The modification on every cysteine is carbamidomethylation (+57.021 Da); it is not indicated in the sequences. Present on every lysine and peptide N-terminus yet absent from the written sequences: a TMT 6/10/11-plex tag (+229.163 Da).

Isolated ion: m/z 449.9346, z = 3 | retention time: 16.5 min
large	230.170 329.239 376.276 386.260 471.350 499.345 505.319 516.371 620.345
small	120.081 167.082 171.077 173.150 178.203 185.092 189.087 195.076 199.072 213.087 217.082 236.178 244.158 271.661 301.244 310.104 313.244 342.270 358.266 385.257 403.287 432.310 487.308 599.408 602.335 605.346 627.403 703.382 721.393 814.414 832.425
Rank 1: VGIQTDEK (prob. 99%)
Modifications: only the fixed ones
Molecular formula: C53[13C]8H104N12[15N]2O19
Calculated monoisotopic mass: 1346.7811 Da
Precursor mass error: +0.6 ppm
Share of listed intensity explained: 85%
Bond coverage: 7 of 7
Protein match: Glutathione reductase, mitochondrial (Gsr, P47791)
Location: 325-332
Species: Mus musculus
Neutral mass: 1346.782 Da
Annotation: int(TD-28) at 189.087, int(TD-18) at 199.072, int(TD) at 217.082, cleaved tag at 230.170, y2-18^2 at 244.158, a1 at 301.244, b1 at 329.239, a2 at 358.266, y1 at 376.276, b2 at 386.260, a3 at 471.350, y2-18 at 487.308, b3 at 499.345, y2 at 505.319, a4 at 599.408, y3-18 at 602.335, y3 at 620.345, b4 at 627.403, y4-18 at 703.382, y4 at 721.393, y5-17 at 832.425

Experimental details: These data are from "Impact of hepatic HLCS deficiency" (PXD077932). Source species: Mus musculus. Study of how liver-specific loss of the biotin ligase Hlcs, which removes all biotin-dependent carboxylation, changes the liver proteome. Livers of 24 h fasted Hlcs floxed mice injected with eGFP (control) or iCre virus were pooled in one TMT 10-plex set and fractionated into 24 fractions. Sample conditions: run type: fraction series; material: liver; genotype: Hlcs floxed; time: 24 h fasted; tmt mix: eGFP-injected control and iCre-injected Hlcs liver knockout; fraction: 1. The digest was prepared with trypsin. Spectra were recorded on Orbitrap Fusion Lumos using HCD fragmentation.